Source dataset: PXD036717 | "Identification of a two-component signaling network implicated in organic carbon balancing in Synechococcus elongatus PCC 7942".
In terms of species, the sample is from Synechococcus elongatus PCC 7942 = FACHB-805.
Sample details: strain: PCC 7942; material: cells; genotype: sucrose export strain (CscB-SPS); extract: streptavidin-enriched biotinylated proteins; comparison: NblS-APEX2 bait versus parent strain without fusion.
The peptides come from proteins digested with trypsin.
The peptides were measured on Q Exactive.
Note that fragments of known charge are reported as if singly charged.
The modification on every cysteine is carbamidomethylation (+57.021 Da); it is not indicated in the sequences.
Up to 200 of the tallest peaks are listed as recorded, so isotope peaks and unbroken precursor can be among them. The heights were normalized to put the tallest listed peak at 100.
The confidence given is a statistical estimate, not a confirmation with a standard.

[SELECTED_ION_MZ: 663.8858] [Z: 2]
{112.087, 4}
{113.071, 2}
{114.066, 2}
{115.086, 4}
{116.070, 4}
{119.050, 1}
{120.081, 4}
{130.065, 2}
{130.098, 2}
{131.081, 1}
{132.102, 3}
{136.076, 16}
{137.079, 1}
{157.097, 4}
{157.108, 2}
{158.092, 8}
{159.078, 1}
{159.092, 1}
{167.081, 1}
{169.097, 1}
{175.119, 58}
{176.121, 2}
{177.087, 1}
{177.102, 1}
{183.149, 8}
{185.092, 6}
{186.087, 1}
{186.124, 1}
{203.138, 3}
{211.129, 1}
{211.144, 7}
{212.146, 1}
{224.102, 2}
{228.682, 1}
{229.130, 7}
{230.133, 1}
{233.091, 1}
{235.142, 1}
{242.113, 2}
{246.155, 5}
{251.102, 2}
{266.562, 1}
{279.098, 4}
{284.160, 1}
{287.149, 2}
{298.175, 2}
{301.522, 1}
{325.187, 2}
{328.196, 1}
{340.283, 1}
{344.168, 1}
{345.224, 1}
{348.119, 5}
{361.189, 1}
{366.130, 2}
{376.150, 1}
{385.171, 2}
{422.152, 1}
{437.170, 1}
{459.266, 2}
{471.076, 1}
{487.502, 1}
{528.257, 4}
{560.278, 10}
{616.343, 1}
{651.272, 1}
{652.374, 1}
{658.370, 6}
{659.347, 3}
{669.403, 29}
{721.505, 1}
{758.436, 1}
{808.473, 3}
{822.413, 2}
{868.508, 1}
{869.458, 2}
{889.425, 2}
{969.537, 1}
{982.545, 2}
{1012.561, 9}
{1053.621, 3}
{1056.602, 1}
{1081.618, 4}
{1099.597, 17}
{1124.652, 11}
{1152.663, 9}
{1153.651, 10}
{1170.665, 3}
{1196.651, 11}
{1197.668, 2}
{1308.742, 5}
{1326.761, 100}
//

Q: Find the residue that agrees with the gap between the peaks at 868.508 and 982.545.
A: The residue mass of asparagine (N) is 114.043, which matches the gap of 114.037.

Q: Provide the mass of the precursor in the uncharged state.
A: Computed: 1325.757 Da. Method: (m/z − 1.00728) × 2.

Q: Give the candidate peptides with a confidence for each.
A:
#1 IPSGFRPINVAR (confidence 99%)

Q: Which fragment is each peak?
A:
imm R-NH3: 112.087
imm F: 120.081
int(PS-CO): 157.097
y1-H2O+: 157.108
y1-NH3+: 158.092
int(PS-H2O): 167.081
y1+: 175.119
y1+ isotope: 176.121
a2+: 183.149
int(PS): 185.092
b2+: 211.144
b2+ isotope: 212.146
int(PSG-H2O): 224.102
y2-NH3+: 229.130
y2-NH3+ isotope: 230.133
int(PSG): 242.113
y2+: 246.155
b3+: 298.175
int(PIN): 325.187
y3-NH3+: 328.196
y3+: 345.224
y4+: 459.266
y6-NH3+: 652.374
b6+: 658.370
y6+: 669.403
y7-NH3+: 808.473
b8+: 868.508
b9+: 982.545
y9-NH3+: 1012.561
a10+: 1053.621
b10+: 1081.618
y10-NH3+: 1099.597
y11-NH3+: 1196.651
prec+: 1326.761

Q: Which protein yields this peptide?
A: Phycobiliprotein ApcE (apcE, P28035, Synechococcus sp.), residues 138 to 149.

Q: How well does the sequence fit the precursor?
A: The theoretical value, m/z 663.8857, yields a relative error of +0.2 ppm.